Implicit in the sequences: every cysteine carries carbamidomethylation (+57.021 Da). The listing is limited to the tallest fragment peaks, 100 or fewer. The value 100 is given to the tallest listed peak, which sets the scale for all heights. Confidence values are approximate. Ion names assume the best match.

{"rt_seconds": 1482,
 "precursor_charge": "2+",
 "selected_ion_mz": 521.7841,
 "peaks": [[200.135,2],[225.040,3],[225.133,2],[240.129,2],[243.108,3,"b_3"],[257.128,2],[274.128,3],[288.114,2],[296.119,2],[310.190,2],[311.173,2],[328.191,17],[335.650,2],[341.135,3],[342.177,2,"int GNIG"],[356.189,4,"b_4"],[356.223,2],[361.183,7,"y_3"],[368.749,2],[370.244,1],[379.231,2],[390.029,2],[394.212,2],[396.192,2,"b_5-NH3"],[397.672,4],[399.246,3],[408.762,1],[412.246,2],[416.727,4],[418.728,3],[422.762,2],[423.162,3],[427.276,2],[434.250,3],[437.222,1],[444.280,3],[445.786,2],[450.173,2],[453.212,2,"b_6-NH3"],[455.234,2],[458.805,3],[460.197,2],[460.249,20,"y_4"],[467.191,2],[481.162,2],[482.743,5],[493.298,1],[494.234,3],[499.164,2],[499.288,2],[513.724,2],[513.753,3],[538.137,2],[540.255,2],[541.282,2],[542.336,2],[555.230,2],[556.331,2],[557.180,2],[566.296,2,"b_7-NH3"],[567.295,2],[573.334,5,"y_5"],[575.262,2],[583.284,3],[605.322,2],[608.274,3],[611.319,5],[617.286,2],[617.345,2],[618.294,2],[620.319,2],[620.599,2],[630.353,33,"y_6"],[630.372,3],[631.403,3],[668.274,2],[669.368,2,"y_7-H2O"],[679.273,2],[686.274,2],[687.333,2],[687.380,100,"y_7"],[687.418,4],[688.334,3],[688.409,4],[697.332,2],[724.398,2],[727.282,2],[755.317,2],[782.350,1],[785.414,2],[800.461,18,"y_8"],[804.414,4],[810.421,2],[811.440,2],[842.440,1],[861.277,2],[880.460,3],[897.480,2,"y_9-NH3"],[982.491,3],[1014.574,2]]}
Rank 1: AGNIGGIVADR, 99%
PTMs: none
Theoretical neutral mass: 1041.5567 Da
Error: -2.9 ppm
Backbone bonds with an ion: 6 of 10
Protein: D-3-phosphoglycerate dehydrogenase (CCNA_03322, A0A0H3CCT7)
Position in protein: 150-160
Species: Caulobacter vibrioides
Residues whose order the peaks leave open: A1-N3, A9-R11

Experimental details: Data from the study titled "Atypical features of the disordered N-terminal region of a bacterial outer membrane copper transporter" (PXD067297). Derived from Caulobacter vibrioides NA1000. Sample conditions: strain: NA1000; medium: PYE. Cleaved with trypsin. Acquisition was done on timsTOF Pro.